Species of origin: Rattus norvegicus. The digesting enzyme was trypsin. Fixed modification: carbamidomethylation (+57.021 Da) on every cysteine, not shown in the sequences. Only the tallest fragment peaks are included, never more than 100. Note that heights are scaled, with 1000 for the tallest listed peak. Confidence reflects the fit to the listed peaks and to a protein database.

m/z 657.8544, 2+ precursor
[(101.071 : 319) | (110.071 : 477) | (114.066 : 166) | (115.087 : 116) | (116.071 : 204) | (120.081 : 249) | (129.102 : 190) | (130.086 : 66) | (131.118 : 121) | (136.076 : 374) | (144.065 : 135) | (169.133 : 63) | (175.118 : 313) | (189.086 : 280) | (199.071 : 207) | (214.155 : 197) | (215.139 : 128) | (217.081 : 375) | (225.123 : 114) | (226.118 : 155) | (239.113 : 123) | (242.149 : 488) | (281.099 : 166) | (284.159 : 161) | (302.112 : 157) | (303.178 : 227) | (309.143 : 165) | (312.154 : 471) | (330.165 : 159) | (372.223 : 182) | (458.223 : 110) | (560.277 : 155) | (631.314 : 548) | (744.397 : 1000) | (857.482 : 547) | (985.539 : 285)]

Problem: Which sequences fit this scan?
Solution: DTLQILAQEGAR (prob. 0.99)

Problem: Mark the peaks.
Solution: immonium Q 101.071 | y1 175.118 | a2 189.086 | b2-H2O 199.071 | LQ-CO internal 214.155 | TL internal 215.139 | b2 217.081 | LQ internal 242.149 | y3 303.178 | b3-H2O 312.154 | b3 330.165 | b4 458.223 | y5 560.277 | y6 631.314 | y7 744.397 | y8 857.482 | y9 985.539

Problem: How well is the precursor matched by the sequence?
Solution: By calculation the m/z is 657.8542, which means an error of +0.2 ppm.

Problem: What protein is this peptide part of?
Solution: Glutathione hydrolase 1 proenzyme (Ggt1, P07314), residues 214 to 225.